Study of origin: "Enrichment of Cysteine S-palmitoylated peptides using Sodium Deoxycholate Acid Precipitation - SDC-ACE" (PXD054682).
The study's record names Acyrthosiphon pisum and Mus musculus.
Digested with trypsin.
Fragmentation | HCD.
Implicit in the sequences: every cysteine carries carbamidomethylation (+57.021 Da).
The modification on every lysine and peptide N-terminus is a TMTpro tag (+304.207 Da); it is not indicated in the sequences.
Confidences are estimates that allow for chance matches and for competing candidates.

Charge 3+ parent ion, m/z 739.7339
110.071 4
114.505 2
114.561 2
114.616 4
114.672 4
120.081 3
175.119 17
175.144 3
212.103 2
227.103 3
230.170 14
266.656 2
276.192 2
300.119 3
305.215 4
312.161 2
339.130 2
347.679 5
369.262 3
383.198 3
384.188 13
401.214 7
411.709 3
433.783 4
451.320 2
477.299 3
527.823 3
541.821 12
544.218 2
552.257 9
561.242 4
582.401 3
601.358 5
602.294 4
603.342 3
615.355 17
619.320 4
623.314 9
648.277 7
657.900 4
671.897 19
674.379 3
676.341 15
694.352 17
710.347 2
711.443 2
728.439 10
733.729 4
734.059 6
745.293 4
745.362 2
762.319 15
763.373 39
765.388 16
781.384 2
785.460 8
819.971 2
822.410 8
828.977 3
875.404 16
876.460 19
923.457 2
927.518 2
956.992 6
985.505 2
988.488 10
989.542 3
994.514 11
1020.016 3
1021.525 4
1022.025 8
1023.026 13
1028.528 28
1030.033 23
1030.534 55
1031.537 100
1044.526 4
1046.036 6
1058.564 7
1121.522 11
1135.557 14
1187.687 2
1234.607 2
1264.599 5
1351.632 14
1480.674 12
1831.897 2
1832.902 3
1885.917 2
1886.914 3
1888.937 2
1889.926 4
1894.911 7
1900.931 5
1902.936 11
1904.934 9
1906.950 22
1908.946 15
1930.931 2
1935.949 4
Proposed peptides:
1. KESEFLLNSCPER: firm, 99%
Molecular formula: C84[13C]14H159N21[15N]4O30S | Calculated mass: 2216.1756 Da | Intensity explained: 28% | Cleavages seen: 11 of 12 | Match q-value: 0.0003 | From protein: IgG receptor FcRn large subunit p51 (Fcgrt, Q61559) | Position in protein: 173-185 | Species: Mus musculus | Order taken from the database: P11-E12
Peak labels:
671.897 → b6++
615.355 → b5++
175.119 → y1+
875.404 → y7+
762.319 → y6+
1351.632 → y11+
1135.557 → y9+
384.188 → y3-NH3+
1480.674 → y12+
541.821 → b4++
988.488 → y8+
728.439 → b7++
785.460 → b8++
401.214 → y3+
648.277 → y5+
734.059 → prec-NH3+++
1264.599 → y10+
561.242 → y4+
433.783 → b2++
305.215 → intact tag
733.729 → prec-H2O+++
745.293 → y6-NH3+
828.977 → b9++
477.299 → b3++
369.262 → b1++
120.081 → immonium F
544.218 → y4-NH3+
819.971 → b9-H2O++